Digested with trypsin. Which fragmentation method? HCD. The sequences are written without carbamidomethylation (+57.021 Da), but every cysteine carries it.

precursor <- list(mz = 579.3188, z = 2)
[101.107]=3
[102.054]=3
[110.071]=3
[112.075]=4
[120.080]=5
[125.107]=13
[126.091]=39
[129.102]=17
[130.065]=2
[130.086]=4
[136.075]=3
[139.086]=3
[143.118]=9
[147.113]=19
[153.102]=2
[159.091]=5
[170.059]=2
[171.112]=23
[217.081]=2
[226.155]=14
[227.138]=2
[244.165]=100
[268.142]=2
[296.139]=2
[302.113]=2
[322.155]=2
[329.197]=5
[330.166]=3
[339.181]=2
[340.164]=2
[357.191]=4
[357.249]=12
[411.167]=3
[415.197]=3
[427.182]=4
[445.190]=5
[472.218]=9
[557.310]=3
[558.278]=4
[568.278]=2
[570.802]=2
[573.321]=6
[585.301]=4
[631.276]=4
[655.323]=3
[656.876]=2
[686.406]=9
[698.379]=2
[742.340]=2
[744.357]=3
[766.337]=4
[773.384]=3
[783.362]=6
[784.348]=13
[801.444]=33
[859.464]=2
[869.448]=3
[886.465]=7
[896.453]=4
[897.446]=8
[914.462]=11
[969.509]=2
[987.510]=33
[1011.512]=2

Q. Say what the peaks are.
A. 147.113 is y1, 244.165 is y2, 357.249 is y3, 573.321 is y5, 686.406 is y6, 987.510 is y8, 171.112 is b1, 357.191 is b2, 472.218 is b3, 585.301 is b4, 914.462 is b7, 1011.512 is b8, 129.102 is y1-H2O, 130.086 is y1-NH3, 226.155 is y2-H2O, 227.138 is y2-NH3, 969.509 is y8-H2O, 339.181 is b2-H2O, 340.164 is b2-NH3, 568.278 is b4-NH3, 783.362 is b6-H2O, 784.348 is b6-NH3, 896.453 is b7-H2O, 143.118 is a1, 329.197 is a2, 557.310 is a4, 886.465 is a7, 570.802 is prec-NH3^2, 217.081 is int SE, 302.113 is int WD, 330.166 is int LSE, 415.197 is int WDL, 445.190 is int DLSE, 101.107 is Imm-K, 102.054 is Imm-E, 159.091 is Imm-W

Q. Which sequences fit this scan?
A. [+42.0106]-KWDLSELPK
Probability correct: 0.99
Competing matches: none in contention

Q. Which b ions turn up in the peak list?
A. b1, b2, b3, b4, b7 and b8.

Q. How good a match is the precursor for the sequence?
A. Expected m/z 579.3137; deviation +8.8 ppm.

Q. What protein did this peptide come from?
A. Probable ATP-dependent RNA helicase DDX17 (DDX17, Q92841), residues 121 to 129.